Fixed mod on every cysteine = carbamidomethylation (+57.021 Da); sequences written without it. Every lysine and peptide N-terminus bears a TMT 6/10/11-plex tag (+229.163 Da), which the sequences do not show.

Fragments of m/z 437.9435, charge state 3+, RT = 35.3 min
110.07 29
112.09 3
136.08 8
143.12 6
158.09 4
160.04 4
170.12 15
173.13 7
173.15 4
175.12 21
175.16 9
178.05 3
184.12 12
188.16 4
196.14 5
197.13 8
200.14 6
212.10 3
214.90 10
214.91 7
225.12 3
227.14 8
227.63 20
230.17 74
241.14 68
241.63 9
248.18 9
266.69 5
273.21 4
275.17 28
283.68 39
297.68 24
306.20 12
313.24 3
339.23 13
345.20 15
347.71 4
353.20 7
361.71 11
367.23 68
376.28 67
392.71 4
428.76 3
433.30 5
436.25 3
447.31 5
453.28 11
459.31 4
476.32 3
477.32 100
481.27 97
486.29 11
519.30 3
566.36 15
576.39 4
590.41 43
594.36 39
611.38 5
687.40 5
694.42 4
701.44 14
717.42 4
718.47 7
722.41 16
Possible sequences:
- HNLQITK - 0.99
Elemental formula: C53[13C]8H104N14[15N]2O15 | Monoisotopic mass: 1310.8076 Da | Precursor error: +0.8 ppm | Matched intensity: 68% | Cleavages seen: 6 of 6 | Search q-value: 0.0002 | Observed mass: 1310.809 Da | Order taken from the database: none
Ion assignments:
110.07  imm H
184.12  b1++
230.17  whole tag
241.14  b2++
297.68  b3++
339.23  a1
353.20  b4-NH3++
361.71  b4++
367.23  b1
376.28  y1
453.28  a2
459.31  y2-H2O
477.32  y2
481.27  b2
566.36  a3
590.41  y3
594.36  b3
694.42  a4
701.44  y4-NH3
718.47  y4
722.41  b4

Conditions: The digesting enzyme was trypsin.